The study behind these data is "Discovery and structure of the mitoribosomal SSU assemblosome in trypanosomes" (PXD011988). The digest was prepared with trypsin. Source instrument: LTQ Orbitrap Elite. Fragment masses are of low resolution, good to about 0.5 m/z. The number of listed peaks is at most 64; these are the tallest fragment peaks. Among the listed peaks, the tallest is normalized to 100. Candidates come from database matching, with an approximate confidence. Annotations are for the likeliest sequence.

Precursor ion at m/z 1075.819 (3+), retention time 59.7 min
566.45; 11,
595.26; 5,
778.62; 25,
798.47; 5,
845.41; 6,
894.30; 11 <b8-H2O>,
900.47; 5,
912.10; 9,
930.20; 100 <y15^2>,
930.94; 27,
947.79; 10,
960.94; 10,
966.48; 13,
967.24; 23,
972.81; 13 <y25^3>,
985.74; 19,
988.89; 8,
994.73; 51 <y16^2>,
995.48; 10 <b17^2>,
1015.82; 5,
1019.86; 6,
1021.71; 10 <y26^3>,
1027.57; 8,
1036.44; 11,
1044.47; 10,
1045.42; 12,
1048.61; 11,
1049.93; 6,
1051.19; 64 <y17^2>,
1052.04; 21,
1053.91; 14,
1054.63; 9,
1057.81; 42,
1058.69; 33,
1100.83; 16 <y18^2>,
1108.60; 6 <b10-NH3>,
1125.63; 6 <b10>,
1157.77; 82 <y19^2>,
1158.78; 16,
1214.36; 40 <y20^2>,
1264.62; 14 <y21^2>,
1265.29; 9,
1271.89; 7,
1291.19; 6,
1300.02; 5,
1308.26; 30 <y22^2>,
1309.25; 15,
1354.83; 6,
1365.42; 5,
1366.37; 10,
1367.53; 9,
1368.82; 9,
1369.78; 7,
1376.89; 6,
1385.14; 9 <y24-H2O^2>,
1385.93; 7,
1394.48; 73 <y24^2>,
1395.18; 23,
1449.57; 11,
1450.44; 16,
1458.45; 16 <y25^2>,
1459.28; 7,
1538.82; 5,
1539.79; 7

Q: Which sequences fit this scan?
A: {"YFQGDSTINVIEPC[Carbamidomethyl]SYDGRTEFEWSPK": "99%"}